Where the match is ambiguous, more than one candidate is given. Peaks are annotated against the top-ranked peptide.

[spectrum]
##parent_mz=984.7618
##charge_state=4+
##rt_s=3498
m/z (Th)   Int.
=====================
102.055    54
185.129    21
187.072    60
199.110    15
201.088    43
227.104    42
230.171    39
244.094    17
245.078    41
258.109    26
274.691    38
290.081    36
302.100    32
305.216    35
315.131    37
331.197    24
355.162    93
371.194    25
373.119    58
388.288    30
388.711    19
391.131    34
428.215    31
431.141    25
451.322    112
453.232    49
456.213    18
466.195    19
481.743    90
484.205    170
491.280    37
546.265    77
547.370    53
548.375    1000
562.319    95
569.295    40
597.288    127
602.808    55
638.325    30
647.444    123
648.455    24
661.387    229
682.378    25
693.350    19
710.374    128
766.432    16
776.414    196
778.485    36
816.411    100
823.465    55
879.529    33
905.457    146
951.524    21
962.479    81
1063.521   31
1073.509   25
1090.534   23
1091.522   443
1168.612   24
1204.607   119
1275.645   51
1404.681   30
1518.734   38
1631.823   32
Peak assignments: 451.322 is y1 +K(+304.21); 548.375 is y2 +P; 274.691 is y2++; 647.444 is y3 +V; 778.485 is y4 +M; 879.529 is y5 +T; 1168.612 is y7 +C(+57.02)E; 491.280 is b2 +(+304.21)-GE; 562.319 is b3 +A; 661.387 is b4 +V; 776.414 is b5 +D; 905.457 is b6 +E; 962.479 is b7 +G; 1091.522 is b8 +E; 1204.607 is b9 +I; 1275.645 is b10 +A; 1404.681 is b11 +E; 1518.734 is b12 +N; 1631.823 is b13 +L; 1073.509 is b8-H2O; 1063.521 is a8; 185.129 is int. IA; 187.072 is int. EG; 199.110 is int. PE-CO; 201.088 is int. EA; 227.104 is int. PE; 244.094 is int. EN; 245.078 is int. DE; 258.109 is int. EQ; 290.081 is int. C(+57.02)E; 302.100 is int. DEG; 315.131 is int. AEN; 355.162 is int. PEQ; 371.194 is int. QEI; 373.119 is int. C(+57.02)ET-H2O; 391.131 is int. C(+57.02)ET; 428.215 is int. IAEN; 431.141 is int. DEGE; 484.205 is int. PEQE; 597.288 is int. PEQEI; 710.374 is int. PEQEIL; 102.055 is imm(E); 305.216 is cleaved tag
Peptide call: (+304.21)-GEAVDEGEIAENLPEQEILIQSVC(+57.02)ETMVPK(+304.21) - 99%
Modifications: a TMTpro tag on the N-terminus, carbamidomethylation on C24 and a TMTpro tag on K30
Chemical formula: C157[13C]14H281N37[15N]4O59S2
Calculated mass: 3935.0041 Da
Error: +3.6 ppm
Explained intensity: 83%
Backbone bonds with an ion: 18 of 29
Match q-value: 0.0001
Measured neutral mass: 3935.018 Da

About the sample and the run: Species sampled: Mus musculus. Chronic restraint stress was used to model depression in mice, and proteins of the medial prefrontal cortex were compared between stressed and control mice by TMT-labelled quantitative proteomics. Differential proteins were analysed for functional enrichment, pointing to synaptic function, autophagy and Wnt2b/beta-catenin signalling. Conditions of this sample: material: medial prefrontal cortex. The protein sample was treated with trypsin for digestion. MS instrument: Orbitrap Fusion Lumos.